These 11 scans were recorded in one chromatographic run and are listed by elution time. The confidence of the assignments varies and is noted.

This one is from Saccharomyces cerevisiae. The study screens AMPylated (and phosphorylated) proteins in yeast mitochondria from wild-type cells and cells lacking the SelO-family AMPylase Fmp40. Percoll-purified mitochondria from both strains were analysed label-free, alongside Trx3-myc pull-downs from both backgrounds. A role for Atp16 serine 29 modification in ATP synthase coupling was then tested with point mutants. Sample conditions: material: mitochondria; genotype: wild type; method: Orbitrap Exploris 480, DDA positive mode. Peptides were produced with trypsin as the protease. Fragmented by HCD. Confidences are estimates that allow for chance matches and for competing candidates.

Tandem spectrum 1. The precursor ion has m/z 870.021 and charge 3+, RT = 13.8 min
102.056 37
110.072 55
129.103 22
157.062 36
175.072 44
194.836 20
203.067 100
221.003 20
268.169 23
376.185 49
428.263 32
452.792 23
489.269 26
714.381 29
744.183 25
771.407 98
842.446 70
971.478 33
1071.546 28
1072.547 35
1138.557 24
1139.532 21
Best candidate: none found

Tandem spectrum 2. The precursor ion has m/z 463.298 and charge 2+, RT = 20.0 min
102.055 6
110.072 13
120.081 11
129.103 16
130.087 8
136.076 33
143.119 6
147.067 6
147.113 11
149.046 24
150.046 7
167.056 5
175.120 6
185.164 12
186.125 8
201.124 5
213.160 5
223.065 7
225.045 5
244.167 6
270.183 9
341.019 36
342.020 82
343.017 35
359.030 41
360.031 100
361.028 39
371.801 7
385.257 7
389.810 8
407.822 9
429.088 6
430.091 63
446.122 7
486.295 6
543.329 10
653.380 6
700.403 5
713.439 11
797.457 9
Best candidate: LVNNKLPK (30%)
Explained peaks: y_1-H2O 129.103, y_1-NH3 130.087, y_1 147.113, a_2 185.164, b_2 213.160, y_2 244.167, y_6 713.439

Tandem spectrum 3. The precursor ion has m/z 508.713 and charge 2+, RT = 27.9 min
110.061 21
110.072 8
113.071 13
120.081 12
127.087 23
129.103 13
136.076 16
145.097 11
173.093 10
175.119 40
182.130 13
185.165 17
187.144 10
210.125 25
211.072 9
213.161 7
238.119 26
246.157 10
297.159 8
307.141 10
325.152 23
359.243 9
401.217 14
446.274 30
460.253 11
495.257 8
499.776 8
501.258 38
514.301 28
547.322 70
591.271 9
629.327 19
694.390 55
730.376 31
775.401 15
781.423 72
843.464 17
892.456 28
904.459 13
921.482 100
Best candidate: no reliable match

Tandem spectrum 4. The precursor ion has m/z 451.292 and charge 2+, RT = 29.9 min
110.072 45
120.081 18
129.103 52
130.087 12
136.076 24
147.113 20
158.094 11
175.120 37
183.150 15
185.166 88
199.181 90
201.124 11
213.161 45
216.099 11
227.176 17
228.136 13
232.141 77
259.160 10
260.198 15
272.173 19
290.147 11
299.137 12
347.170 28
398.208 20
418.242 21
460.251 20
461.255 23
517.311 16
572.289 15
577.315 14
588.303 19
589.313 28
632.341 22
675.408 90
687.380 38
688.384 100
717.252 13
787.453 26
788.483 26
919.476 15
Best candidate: LLSQTVLK (70%)
Explained peaks: y_1-H2O 129.103, y_1-NH3 130.087, y_1 147.113, a_2 199.181, b_2 227.176, y_2 260.198, y_6 675.408, y_7 788.483

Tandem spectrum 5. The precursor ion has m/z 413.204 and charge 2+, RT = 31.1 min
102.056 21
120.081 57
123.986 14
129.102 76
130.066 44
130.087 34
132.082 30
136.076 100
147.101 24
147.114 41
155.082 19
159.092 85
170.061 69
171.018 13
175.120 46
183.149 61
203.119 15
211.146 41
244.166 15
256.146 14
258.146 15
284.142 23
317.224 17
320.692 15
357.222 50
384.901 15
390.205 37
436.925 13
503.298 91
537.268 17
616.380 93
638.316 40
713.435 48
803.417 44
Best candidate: none found

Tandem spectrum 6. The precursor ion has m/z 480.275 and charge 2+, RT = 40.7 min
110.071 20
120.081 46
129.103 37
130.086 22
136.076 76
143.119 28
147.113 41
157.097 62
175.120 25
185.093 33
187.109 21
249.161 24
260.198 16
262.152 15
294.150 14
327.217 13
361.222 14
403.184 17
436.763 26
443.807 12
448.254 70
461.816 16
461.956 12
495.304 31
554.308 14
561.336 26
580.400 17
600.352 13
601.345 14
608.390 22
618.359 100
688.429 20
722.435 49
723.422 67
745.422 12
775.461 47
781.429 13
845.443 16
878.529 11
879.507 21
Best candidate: SPSSLDILK (90%)
Explained peaks: y_1-H2O 129.103, y_1-NH3 130.086, y_1 147.113, a_2 157.097, b_2 185.093, y_2 260.198, int(SSLD) 403.184, y_8^2 436.763, y_6 688.429, y_7 775.461

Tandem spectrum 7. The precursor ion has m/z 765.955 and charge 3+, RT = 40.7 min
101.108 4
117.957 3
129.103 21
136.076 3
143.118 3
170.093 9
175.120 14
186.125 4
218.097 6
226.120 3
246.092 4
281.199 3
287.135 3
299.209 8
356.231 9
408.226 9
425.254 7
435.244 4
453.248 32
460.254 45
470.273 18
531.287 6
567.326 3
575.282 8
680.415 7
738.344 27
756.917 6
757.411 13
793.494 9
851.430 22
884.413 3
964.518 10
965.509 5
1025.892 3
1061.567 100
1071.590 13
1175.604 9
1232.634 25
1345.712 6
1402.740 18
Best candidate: no confident match

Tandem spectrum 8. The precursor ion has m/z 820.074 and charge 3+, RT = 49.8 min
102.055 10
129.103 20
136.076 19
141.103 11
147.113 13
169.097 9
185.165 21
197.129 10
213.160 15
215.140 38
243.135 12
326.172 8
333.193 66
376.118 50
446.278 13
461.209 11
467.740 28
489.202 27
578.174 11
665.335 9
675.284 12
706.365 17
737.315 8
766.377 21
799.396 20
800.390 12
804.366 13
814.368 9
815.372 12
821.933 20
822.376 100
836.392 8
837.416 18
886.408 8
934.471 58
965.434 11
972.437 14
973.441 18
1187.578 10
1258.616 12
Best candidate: none found

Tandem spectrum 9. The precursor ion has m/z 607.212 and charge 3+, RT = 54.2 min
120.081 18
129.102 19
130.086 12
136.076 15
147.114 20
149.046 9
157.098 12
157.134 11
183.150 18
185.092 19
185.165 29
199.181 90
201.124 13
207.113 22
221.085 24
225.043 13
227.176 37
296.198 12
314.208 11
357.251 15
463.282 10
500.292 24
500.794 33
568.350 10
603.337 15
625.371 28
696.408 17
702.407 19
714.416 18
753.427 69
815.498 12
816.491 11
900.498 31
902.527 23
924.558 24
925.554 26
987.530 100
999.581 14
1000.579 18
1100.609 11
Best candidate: no confident match
Seems to contain ions of: LLSFGAGPNPLK/2 at m/z 607.35, with y_1 147.114, b_2 227.176, b_3 314.208, y_3 357.251, y_5 568.350, y_6 625.371, y_7 696.408, y_8 753.427, y_9 900.498, y_10 987.530, y_11 1100.609

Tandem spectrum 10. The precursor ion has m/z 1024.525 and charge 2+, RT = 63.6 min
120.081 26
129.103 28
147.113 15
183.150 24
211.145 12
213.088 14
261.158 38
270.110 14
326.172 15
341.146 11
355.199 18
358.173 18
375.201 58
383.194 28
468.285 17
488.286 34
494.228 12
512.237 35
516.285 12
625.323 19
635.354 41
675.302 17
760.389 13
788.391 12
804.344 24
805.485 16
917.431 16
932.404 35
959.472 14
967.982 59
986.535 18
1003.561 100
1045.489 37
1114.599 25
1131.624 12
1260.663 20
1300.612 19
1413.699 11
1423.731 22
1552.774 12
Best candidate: LPNGLEYEQPTGLFINNK at M+1 (90%)
Explained peaks: imm. F 120.081, y_1-H2O 129.103, y_1 147.113, a_2 183.150, b_2 211.145, y_2 261.158, y_3-NH3 358.173, y_3 375.201, y_4 488.286, int(PTGLF) 516.285, y_5 635.354, y_9-NH3 986.535, y_9 1003.561, y_10-NH3 1114.599, y_10 1131.624, y_11 1260.663, y_12 1423.731, y_13 1552.774

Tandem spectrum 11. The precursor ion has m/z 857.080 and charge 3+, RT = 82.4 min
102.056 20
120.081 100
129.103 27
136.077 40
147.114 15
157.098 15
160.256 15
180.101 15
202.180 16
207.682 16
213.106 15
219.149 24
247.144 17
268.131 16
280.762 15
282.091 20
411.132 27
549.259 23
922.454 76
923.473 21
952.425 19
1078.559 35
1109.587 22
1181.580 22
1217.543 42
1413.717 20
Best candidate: unassigned